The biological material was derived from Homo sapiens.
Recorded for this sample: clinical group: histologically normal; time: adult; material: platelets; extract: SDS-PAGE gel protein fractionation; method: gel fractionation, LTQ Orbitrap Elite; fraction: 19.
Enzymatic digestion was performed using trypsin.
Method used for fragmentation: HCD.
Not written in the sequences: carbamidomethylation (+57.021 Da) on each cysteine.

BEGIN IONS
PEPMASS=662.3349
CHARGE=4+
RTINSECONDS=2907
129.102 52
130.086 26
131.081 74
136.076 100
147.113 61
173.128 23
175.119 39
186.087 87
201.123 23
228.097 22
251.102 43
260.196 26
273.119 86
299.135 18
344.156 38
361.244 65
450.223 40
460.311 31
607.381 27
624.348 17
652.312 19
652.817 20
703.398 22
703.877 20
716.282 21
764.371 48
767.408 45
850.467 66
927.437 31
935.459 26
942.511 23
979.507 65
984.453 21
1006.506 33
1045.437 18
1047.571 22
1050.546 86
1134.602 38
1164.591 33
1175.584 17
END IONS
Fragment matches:
  136.076 Y immonium
  186.087 internal GAG
  147.113 y1
  129.102 y1-H2O
  767.408 y16++
  1134.602 y11
  130.086 y1-NH3
  260.196 y2
  703.398 y7
  1047.571 y10
  624.348 y12++
Likeliest peptide: (+42.01)-YGPKGYGYGQGAGTLSTDKGESLGIK
Conf.: 90%
Competing matches: n/a
Mods: acetylation on the N-terminus
Monoisotopic mass: 2645.2973 Da
Precursor error: +5.0 ppm
From protein: Cysteine and glycine-rich protein 1 (CSRP1, P21291)
Taxon: Homo sapiens
Neutral mass: 2645.310 Da
Residues whose order the peaks leave open: Y1-Q10, G11-T14, T17-K19, G20-G24